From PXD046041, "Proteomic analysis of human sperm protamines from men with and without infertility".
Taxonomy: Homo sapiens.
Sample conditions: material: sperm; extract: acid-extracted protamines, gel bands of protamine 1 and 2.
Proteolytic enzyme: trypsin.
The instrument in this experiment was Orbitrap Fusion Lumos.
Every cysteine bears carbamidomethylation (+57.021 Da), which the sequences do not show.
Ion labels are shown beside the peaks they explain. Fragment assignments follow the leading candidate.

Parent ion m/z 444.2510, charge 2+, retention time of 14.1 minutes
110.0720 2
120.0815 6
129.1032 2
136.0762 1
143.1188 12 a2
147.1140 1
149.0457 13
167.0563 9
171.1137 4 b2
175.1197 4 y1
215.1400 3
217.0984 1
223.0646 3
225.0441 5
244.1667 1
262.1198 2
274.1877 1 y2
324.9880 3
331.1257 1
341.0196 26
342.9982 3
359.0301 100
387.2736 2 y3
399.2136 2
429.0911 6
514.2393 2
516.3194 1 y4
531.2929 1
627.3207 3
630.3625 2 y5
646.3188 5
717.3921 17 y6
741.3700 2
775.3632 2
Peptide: AVSNEIVR
Probability correct: 99%
Other contenders: nothing close
Modified residues: none
Formula: C37H66N12O13
Calculated mass: 886.4872 Da
Precursor error: +0.2 ppm
Intensity explained: 17%
Bonds covered: 6 of 7
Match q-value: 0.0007